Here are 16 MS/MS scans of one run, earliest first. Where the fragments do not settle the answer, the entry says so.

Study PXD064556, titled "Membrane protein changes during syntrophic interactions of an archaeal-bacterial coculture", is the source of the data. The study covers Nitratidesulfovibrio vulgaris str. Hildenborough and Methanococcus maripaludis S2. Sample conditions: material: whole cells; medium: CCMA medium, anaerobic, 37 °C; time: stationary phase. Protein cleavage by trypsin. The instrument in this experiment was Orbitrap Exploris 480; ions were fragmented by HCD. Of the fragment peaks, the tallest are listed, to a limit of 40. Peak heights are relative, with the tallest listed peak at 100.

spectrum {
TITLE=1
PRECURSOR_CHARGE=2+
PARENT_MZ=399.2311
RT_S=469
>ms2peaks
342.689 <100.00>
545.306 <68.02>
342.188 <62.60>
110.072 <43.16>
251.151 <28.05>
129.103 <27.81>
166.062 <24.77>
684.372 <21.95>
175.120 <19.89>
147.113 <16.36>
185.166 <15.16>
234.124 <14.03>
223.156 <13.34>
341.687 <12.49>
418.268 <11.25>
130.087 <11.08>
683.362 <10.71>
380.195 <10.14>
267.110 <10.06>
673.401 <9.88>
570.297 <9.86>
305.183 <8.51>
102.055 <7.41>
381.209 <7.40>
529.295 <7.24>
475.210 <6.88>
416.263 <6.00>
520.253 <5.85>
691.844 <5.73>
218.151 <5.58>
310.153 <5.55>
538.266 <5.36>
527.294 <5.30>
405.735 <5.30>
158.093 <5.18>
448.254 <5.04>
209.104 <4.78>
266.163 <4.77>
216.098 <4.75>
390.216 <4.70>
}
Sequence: IHELSAK
Estimated probability: 99%
Other contenders: none close
Peaks accounted for:
mz,ion
147.113,y1+
218.151,y2+
305.183,y3+
418.268,y4+
684.372,y6+
342.689,y6++
251.151,b2+
380.195,b3+
129.103,y1-H2O+
130.087,y1-NH3+
529.295,y5-H2O+
223.156,a2+
267.110,int(HE)
102.055,immonium E
110.072,immonium H

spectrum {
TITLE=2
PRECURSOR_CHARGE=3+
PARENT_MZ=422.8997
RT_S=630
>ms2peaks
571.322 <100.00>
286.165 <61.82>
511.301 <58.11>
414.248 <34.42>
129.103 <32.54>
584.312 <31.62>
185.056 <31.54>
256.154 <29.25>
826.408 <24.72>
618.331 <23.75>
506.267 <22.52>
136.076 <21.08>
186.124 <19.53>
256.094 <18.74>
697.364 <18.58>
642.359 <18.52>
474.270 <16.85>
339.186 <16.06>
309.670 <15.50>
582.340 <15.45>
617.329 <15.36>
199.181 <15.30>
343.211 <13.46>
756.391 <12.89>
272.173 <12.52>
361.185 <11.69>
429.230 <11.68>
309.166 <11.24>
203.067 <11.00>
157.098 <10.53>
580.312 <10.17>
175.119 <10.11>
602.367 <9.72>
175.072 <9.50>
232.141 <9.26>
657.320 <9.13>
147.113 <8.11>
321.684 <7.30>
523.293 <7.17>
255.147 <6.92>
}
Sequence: VGVGKEDAPAAPR
Estimated probability: 99%
Other contenders: none close
Peaks accounted for:
mz,ion
175.119,y1+
272.173,y2+
343.211,y3+
414.248,y4+
511.301,y5+
256.154,y5++
582.340,y6+
697.364,y7+
826.408,y8+
506.267,y10++
584.312,y12++
157.098,b2+
756.391,b8+
255.147,y2-NH3+
129.103,a2+
186.124,int(GK)
Probably co-isolated: DSAPLEGR (2+, m/z 422.71): b2+ 203.067, y2+ 232.141, y3+ 361.185, y4+ 474.270, y5+ 571.322, y6+ 642.359

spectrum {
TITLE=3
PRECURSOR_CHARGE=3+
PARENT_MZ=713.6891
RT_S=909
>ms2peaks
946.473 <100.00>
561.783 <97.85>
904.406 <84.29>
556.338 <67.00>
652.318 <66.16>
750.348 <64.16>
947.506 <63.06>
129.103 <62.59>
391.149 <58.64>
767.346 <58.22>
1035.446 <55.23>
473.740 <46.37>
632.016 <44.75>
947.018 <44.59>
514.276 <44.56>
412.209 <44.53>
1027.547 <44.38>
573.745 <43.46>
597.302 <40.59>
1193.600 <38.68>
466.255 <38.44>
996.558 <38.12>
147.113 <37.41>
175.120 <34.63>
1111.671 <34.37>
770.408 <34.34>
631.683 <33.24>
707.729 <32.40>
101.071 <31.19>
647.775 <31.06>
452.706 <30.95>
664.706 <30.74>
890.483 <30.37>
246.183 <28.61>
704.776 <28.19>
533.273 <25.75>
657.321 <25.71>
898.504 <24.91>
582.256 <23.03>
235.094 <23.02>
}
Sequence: VEREHATLEGAPVSGAAGEMK
Estimated probability: 90%
Other contenders: none close
Peaks accounted for:
mz,ion
147.113,y1+
750.348,y8+
946.473,y10+
473.740,y10++
412.209,b7++
533.273,b9++
561.783,b10++
1193.600,b11+
597.302,b11++
129.103,y1-H2O+
Probably co-isolated: RIEEELKEPQKHYVLVK (3+, m/z 713.41): y2+ 246.183, b5+ 657.321, b6+ 770.408, b7+ 898.504, b8+ 1027.547, y9+ 1111.671

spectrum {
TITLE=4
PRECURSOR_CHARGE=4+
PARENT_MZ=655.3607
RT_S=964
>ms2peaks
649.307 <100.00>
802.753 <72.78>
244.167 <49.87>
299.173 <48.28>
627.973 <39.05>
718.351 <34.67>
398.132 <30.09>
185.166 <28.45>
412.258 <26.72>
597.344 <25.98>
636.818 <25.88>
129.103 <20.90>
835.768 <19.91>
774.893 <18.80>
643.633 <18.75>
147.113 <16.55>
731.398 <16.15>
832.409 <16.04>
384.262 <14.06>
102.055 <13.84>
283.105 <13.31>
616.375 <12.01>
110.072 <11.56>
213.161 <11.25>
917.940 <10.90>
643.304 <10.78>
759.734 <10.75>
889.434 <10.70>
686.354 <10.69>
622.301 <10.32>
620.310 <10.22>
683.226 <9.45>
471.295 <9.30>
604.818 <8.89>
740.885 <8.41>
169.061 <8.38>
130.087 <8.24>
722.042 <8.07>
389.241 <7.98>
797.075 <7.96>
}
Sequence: LVEIARAEGAQAVAHGATGKGNDQVR
Estimated probability: 60%
Other contenders: none of these (40%)
Peaks accounted for:
mz,ion
620.310,y12++
740.885,y15++
722.042,y22+++
759.734,y23+++
802.753,y24+++
835.768,y25+++
213.161,b2+
185.166,a2+
299.173,int(QAV)
102.055,immonium E
110.072,immonium H

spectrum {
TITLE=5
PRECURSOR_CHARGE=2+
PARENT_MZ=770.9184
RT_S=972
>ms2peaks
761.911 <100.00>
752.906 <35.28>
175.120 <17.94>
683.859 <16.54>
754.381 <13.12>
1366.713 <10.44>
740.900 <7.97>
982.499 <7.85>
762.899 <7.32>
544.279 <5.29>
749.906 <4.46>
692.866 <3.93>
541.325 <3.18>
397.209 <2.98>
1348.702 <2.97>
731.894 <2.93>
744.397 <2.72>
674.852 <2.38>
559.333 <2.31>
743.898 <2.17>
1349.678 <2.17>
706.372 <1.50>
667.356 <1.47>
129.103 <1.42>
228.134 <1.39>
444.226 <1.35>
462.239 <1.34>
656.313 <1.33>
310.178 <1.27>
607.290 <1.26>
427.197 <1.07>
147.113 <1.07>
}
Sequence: GGPLRGESLDRLDR
Estimated probability: 90%
Other contenders: none close
Peaks accounted for:
mz,ion
175.120,y1+
559.333,y4+
667.356,b7+
754.381,b8+
982.499,b10+
1366.713,b13+
683.859,b13++
541.325,y4-H2O+
1348.702,b13-H2O+
1349.678,b13-NH3+
674.852,b13-H2O++
761.911,precursor-H2O++

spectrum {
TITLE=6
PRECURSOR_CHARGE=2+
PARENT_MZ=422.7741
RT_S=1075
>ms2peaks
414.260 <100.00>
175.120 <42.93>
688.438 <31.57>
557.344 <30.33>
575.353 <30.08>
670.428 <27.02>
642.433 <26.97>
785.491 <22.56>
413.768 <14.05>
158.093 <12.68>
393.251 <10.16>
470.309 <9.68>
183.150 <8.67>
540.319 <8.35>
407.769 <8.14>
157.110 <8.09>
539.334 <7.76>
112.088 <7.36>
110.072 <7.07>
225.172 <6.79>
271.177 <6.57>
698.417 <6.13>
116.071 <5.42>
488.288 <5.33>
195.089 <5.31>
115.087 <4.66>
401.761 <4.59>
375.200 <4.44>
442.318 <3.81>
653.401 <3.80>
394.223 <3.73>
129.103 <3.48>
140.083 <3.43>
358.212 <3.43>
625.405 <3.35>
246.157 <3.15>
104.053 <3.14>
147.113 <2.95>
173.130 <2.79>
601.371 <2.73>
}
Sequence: RISLSLR
Estimated probability: 99%
Other contenders: none close
Peaks accounted for:
mz,ion
175.120,y1+
575.353,y5+
688.438,y6+
470.309,b4+
557.344,b5+
670.428,b6+
157.110,y1-H2O+
158.093,y1-NH3+
271.177,y2-NH3+
358.212,y3-NH3+
539.334,b5-H2O+
540.319,b5-NH3+
653.401,b6-NH3+
442.318,a4+
642.433,a6+
413.768,precursor-H2O++
414.260,precursor-NH3++
112.088,immonium R-NH3

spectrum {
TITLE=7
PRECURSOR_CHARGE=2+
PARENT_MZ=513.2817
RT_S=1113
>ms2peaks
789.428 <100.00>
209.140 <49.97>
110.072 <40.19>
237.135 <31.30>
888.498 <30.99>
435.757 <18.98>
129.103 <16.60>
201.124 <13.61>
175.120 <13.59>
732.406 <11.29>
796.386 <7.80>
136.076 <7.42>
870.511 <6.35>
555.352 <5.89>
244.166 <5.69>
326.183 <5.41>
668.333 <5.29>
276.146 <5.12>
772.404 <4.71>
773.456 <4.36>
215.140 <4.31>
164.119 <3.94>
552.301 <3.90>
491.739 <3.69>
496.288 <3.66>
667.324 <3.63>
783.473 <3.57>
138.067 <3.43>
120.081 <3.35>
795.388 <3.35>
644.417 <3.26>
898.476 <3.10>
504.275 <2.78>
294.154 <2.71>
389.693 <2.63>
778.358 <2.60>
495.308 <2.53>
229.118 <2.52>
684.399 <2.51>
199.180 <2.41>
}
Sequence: HVGPAIFER
Estimated probability: 99%
Other contenders: none close
Peaks accounted for:
mz,ion
175.120,y1+
732.406,y6+
789.428,y7+
888.498,y8+
237.135,b2+
294.154,b3+
772.404,y7-NH3+
276.146,b3-H2O+
209.140,a2+
504.275,precursor-H2O++
110.072,immonium H
120.081,immonium F

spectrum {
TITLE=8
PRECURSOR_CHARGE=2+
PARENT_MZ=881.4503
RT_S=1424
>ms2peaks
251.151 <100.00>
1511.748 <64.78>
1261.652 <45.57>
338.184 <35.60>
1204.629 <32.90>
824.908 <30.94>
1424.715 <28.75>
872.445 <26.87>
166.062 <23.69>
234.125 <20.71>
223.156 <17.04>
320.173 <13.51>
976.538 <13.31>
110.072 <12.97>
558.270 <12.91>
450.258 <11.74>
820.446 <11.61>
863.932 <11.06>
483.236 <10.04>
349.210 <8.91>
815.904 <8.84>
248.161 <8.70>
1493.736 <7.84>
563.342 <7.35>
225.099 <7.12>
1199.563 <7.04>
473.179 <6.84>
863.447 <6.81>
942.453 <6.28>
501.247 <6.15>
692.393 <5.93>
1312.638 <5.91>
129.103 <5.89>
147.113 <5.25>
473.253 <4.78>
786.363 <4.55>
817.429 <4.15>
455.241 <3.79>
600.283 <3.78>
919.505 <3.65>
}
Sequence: LHSYGPMGVQELTTTK
Estimated probability: 99%
Other contenders: none close
Peaks accounted for:
mz,ion
147.113,y1+
248.161,y2+
349.210,y3+
450.258,y4+
563.342,y5+
820.446,y7+
919.505,y8+
976.538,y9+
1204.629,y11+
1261.652,y12+
1424.715,y13+
1511.748,y14+
824.908,y15++
251.151,b2+
338.184,b3+
501.247,b4+
558.270,b5+
786.363,b7+
942.453,b9+
1199.563,b11+
600.283,b11++
1312.638,b12+
129.103,y1-H2O+
1493.736,y14-H2O+
815.904,y15-H2O++
320.173,b3-H2O+
483.236,b4-H2O+
223.156,a2+
473.253,a4+
872.445,precursor-H2O++
225.099,int(HS)
110.072,immonium H

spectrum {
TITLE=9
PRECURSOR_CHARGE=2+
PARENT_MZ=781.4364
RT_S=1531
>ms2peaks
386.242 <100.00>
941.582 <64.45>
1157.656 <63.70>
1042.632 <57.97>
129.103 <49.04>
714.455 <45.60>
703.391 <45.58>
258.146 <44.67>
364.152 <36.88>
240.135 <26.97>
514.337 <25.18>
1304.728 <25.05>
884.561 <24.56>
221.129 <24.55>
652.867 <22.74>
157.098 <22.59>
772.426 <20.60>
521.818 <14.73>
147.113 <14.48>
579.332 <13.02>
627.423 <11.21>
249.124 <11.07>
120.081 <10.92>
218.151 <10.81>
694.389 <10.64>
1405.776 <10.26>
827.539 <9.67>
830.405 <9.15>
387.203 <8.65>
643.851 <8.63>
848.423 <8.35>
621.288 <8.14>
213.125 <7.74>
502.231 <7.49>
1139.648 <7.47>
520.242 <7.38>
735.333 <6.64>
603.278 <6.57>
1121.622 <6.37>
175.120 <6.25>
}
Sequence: GVTFDTGGISLKPAAK
Estimated probability: 99%
Other contenders: none close
Peaks accounted for:
mz,ion
147.113,y1+
218.151,y2+
386.242,y4+
514.337,y5+
627.423,y6+
714.455,y7+
827.539,y8+
884.561,y9+
941.582,y10+
1042.632,y11+
521.818,y11++
1157.656,y12+
579.332,y12++
1304.728,y13+
652.867,y13++
1405.776,y14+
703.391,y14++
157.098,b2+
258.146,b3+
520.242,b5+
621.288,b6+
735.333,b8+
848.423,b9+
1139.648,y12-H2O+
694.389,y14-H2O++
240.135,b3-H2O+
387.203,b4-H2O+
502.231,b5-H2O+
603.278,b6-H2O+
830.405,b9-H2O+
129.103,a2+
772.426,precursor-H2O++
221.129,int(TF-CO)
249.124,int(TF)
364.152,int(TFD)
120.081,immonium F

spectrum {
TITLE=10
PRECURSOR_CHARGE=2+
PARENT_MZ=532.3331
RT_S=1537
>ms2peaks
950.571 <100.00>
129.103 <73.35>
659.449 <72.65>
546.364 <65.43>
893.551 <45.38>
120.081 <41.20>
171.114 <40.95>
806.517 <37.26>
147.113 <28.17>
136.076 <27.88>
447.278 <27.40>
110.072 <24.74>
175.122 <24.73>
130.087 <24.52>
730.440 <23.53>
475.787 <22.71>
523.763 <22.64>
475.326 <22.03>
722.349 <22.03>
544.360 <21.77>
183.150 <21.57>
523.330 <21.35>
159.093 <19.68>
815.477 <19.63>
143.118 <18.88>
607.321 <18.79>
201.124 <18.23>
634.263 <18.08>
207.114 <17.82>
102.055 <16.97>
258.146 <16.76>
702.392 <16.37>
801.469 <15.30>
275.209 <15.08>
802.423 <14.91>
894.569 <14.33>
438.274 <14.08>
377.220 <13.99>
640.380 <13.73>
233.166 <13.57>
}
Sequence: LGSFLASLKK
Estimated probability: 99%
Other contenders: none close
Peaks accounted for:
mz,ion
147.113,y1+
275.209,y2+
475.326,y4+
546.364,y5+
659.449,y6+
806.517,y7+
893.551,y8+
447.278,y8++
950.571,y9+
475.787,y9++
171.114,b2+
258.146,b3+
129.103,y1-H2O+
130.087,y1-NH3+
438.274,y8-H2O++
143.118,a2+
523.330,precursor-H2O++
201.124,int(SL)
120.081,immonium F

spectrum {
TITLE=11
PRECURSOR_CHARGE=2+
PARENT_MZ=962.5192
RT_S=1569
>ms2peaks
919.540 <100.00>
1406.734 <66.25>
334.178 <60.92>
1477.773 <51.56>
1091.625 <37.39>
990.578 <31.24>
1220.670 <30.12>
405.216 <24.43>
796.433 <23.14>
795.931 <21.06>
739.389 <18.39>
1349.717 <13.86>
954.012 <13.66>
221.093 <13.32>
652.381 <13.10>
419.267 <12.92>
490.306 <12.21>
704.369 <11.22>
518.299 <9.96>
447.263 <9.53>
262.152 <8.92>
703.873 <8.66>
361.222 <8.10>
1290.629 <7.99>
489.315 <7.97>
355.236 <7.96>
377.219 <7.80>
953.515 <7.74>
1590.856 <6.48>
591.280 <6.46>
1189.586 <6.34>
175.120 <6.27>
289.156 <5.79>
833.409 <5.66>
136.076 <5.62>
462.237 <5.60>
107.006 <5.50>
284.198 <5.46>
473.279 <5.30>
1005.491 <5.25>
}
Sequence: YGIIAGEETAPGIYKVSR
Estimated probability: 99%
Other contenders: none close
Peaks accounted for:
mz,ion
175.120,y1+
262.152,y2+
361.222,y3+
489.315,y4+
652.381,y5+
919.540,y8+
990.578,y9+
1091.625,y10+
1220.670,y11+
1349.717,y12+
1406.734,y13+
703.873,y13++
1477.773,y14+
739.389,y14++
1590.856,y15+
795.931,y15++
221.093,b2+
334.178,b3+
447.263,b4+
518.299,b5+
704.369,b7+
833.409,b8+
1005.491,b10+
419.267,a4+
490.306,a5+
953.515,precursor-H2O++
954.012,precursor-NH3++
284.198,int(GII)
355.236,int(GIIA)
136.076,immonium Y
796.433,y15++ iso1

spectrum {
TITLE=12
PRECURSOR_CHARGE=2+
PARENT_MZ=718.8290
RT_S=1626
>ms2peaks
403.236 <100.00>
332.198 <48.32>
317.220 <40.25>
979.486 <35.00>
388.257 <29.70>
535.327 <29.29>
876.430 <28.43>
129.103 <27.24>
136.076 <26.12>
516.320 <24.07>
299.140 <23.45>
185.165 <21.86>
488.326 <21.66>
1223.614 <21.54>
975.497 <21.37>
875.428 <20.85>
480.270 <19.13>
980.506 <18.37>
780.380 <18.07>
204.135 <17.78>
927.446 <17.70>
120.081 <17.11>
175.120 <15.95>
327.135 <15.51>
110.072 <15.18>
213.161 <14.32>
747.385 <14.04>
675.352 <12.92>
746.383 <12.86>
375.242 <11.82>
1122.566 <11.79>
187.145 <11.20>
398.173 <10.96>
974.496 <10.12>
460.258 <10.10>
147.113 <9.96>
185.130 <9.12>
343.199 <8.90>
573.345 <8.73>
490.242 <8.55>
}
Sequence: YYMPAEGDSYLK
Estimated probability: 90%
Other contenders: none close
Peaks accounted for:
mz,ion
147.113,y1+
979.486,y9+
490.242,y9++
327.135,b2+
129.103,y1-H2O+
299.140,a2+
136.076,immonium Y
Probably co-isolated: AYYLFGAGDPAHR (2+, m/z 719.35): y1+ 175.120, b3+ 398.173, y4+ 480.270, y8+ 780.380, y9+ 927.446

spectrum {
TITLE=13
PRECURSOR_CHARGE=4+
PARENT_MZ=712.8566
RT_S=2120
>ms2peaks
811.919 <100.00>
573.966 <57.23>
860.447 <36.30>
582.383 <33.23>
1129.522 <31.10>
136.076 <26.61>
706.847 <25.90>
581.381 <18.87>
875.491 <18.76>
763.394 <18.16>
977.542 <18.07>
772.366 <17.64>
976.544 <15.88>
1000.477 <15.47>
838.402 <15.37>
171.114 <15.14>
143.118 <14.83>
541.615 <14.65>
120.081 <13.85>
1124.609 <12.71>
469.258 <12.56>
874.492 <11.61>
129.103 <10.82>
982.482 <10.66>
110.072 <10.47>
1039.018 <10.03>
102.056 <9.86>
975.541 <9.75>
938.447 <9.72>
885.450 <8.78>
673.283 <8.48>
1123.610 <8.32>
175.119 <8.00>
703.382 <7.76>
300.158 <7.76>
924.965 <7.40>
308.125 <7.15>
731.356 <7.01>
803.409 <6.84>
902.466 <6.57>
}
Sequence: SGYIDHVIDEPPLGARPYHFDFFR
Estimated probability: 99%
Other contenders: none close
Peaks accounted for:
mz,ion
175.119,y1+
469.258,y3+
731.356,y5+
706.847,y11++
763.394,y12++
811.919,y13++
541.615,y13+++
860.447,y14++
573.966,y14+++
924.965,y15++
982.482,y16++
1039.018,y17++
308.125,b3+
772.366,b7+
885.450,b8+
1000.477,b9+
1129.522,b10+
803.409,y13-NH3++
143.118,int(LG-CO)
171.114,int(LG)
102.056,immonium E
110.072,immonium H
120.081,immonium F
136.076,immonium Y

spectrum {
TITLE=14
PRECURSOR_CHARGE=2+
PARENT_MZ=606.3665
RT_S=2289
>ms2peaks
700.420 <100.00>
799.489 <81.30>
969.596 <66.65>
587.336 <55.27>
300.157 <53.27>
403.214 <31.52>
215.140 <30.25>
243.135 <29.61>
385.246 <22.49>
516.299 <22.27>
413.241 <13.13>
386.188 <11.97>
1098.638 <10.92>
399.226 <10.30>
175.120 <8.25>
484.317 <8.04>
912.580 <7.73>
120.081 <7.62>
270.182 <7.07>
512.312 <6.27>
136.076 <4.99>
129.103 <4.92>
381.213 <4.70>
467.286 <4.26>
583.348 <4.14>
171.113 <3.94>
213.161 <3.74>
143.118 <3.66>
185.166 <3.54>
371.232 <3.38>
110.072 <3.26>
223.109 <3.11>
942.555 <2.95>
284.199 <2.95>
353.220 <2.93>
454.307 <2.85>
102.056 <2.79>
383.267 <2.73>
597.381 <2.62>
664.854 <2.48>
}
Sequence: LEGLVLAIPMR
Estimated probability: 99%
Other contenders: none close
Peaks accounted for:
mz,ion
175.120,y1+
403.214,y3+
516.299,y4+
587.336,y5+
700.420,y6+
799.489,y7+
912.580,y8+
969.596,y9+
1098.638,y10+
243.135,b2+
300.157,b3+
413.241,b4+
512.312,b5+
386.188,y3-NH3+
215.140,a2+
385.246,a4+
484.317,a5+
143.118,int(GL-CO)
171.113,int(GL)
185.166,int(LV-CO)
213.161,int(LV)
270.182,int(GLV)
284.199,int(VLA)
383.267,int(GLVL)
399.226,int(EGLV)
102.056,immonium E

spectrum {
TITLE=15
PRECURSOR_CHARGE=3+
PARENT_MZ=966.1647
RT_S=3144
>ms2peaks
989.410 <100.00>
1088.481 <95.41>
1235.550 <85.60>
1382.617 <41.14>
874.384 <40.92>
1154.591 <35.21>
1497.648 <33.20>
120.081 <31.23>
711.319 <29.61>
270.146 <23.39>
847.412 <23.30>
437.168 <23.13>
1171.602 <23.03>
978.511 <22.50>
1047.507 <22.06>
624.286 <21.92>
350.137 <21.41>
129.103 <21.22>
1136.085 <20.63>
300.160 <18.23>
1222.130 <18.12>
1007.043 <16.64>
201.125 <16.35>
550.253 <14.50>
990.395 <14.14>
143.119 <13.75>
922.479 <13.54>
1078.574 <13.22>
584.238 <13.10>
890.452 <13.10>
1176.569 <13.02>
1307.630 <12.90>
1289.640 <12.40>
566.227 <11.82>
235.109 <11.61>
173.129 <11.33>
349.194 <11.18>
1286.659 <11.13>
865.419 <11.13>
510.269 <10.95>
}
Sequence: GIGPETADSILLYAFGHPSFVVDAYTR
Estimated probability: 90%
Other contenders: none close
Peaks accounted for:
mz,ion
510.269,y4+
1154.591,y10+
865.419,y15++
978.511,y17++
1078.574,y19++
1136.085,y20++
1171.602,y21++
1222.130,y22++
1286.659,y23++
890.452,y24+++
143.119,a2+
350.137,int(DAY)
120.081,immonium F
Probably co-isolated: ISSFDFFVDYSGSMAMK (2+, m/z 966.44): b2+ 201.125, y3+ 349.194, b5+ 550.253, y6+ 624.286, y7+ 711.319, y8+ 874.384, y9+ 989.410, y10+ 1088.481, y11+ 1235.550, y12+ 1382.617, y13+ 1497.648

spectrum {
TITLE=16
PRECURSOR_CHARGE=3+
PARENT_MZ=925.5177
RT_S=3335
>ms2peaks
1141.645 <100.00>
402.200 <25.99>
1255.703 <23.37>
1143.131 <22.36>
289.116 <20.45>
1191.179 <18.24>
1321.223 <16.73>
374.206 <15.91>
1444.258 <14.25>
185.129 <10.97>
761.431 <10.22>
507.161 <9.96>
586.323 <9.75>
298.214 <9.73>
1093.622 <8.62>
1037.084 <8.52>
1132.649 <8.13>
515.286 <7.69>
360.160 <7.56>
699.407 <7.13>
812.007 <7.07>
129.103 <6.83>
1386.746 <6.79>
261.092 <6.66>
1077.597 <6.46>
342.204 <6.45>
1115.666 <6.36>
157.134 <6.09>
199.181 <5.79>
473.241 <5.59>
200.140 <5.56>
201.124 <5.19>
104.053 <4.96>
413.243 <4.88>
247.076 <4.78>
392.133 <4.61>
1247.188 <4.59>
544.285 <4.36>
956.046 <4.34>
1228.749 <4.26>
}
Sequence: SLTTWLYDGDPLALLAFEKPLAAIR
Estimated probability: 90%
Other contenders: none close
Peaks accounted for:
mz,ion
1115.666,y10+
1228.749,y11+
812.007,y15++
1037.084,y19++
1093.622,y20++
201.124,b2+